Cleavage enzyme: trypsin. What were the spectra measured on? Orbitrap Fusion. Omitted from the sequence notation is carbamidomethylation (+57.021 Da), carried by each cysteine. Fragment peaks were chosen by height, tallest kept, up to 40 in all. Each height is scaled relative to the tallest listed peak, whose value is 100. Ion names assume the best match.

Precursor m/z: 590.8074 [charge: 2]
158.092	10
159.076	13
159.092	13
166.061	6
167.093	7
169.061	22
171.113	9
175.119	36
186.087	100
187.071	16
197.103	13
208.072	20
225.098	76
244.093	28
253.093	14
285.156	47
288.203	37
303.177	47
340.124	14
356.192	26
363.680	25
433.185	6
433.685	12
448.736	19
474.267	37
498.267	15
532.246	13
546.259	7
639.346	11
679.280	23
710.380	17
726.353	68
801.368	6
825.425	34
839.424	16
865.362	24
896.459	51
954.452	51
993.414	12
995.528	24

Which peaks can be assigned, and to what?
- 175.119: y1
- 288.203: y2
- 474.267: y4
- 726.353: y6
- 363.680: y6 2+
- 825.425: y7
- 896.459: y8
- 448.736: y8 2+
- 995.528: y9
- 498.267: y9 2+
- 186.087: b2
- 285.156: b3
- 356.192: b4
- 169.061: b2-NH3
- 158.092: a2
- 159.076: internal GE-CO
- 171.113: internal VA
- 187.071: internal GE
- 253.093: internal HD

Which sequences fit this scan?
GQVAVHDGEIR
Conf.: 99%
Looks chimeric with: SHDEALTYSR, 2+, precursor 589.78. Ions: b2 225.098, b3 340.124, y5 639.346, y6 710.380, y7 839.424, y8 954.452